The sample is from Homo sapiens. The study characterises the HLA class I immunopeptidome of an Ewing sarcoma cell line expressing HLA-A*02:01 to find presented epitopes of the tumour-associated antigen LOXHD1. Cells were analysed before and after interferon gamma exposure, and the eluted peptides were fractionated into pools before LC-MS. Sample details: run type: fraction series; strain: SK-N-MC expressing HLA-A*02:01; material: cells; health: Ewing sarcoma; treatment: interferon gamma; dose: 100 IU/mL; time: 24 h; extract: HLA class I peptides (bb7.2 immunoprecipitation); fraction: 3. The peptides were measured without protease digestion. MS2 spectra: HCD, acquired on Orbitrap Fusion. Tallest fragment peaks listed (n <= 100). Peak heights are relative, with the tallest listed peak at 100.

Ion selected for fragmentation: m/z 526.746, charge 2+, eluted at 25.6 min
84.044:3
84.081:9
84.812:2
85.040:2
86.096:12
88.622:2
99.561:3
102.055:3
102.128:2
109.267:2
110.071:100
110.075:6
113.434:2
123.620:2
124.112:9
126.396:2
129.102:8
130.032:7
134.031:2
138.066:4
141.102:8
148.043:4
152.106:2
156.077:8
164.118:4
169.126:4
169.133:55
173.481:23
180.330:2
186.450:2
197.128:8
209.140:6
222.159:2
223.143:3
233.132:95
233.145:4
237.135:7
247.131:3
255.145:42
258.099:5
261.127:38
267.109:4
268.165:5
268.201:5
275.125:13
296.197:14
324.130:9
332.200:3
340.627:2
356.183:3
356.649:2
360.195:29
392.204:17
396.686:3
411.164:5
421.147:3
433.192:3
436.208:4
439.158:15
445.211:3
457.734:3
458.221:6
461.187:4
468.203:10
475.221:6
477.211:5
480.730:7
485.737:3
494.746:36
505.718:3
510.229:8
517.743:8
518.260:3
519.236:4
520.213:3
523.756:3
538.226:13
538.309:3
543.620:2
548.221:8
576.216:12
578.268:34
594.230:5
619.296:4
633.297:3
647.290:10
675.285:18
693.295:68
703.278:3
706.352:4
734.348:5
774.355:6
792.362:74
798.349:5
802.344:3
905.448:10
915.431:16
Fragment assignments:
- 255.15: y2
- 392.20: y3
- 578.27: y5
- 693.30: y6
- 792.36: y7
- 396.69: y7++
- 905.45: y8
- 261.13: b2
- 360.20: b3
- 475.22: b4
- 798.35: b7
- 468.20: b8++
- 237.14: y2-H2O
- 675.29: y6-H2O
- 774.36: y7-H2O
- 197.13: b2-CH4SO
- 296.20: b3-CH4SO
- 734.35: b7-CH4SO
- 233.13: a2
- 332.20: a3
- 494.75: precursor-CH4SO++
- 517.74: precursor-H2O++
- 247.13: int HH-CO
- 267.11: int EH
- 275.13: int HH
- 324.13: int GEH
- 439.16: int DGEH
- 461.19: int GEHH
- 84.04: E-H2O immonium
- 86.10: L/I immonium
- 102.06: E immonium
- 110.07: H immonium
Best candidate: M[+15.9949]LVDGEHHV (prob. 99%)
Chemical formula: C44H69N13O15S
Monoisotopic mass: 1051.4757 Da
Share of listed intensity explained: 66%
Protein: Hemicentin-1 (HMCN1, Q96RW7)
Precursor neutral mass: 1051.477 Da